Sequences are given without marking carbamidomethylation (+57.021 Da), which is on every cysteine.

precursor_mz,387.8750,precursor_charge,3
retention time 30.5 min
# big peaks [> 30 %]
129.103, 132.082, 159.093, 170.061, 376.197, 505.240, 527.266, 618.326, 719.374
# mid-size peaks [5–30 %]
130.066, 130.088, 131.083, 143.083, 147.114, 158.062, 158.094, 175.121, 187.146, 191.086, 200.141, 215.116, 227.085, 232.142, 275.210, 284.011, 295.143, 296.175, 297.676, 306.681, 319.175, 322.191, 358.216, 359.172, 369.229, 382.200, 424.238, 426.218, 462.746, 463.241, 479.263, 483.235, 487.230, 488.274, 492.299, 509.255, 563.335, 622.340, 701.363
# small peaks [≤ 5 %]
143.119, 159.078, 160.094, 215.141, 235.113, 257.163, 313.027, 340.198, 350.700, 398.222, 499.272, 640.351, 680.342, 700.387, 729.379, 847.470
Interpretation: WGAKTIEGSGR
Estimated confidence: very strong, 99%
Modified residues: none
Precursor error: +8.0 ppm
Backbone bonds with an ion: 9 of 10
Measured neutral mass: 1160.603 Da
Assigned peaks: 158.094 (y1-NH3) | 159.093 (Imm-W) | 160.094 (Imm-W isotope) | 175.121 (y1) | 187.146 (internal-TI-CO) | 200.141 (internal-AK) | 215.116 (y2-NH3) | 215.141 (internal-TI) | 232.142 (y2) | 257.163 (internal-GAK) | 319.175 (y3) | 359.172 (y4-NH3) | 376.197 (y4) | 382.200 (parent-NH3+++) | 424.238 (y8++) | 426.218 (b4-NH3) | 479.263 (y10-H2O++) | 487.230 (y5-H2O) | 488.274 (y10++) | 505.240 (y5) | 527.266 (b5-NH3) | 618.326 (y6) | 640.351 (b6-NH3) | 701.363 (y7-H2O) | 719.374 (y7) | 847.470 (y8)

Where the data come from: The sample material stems from Homo sapiens. Proteins were proteolysed with trypsin. Fragmentation was done with HCD.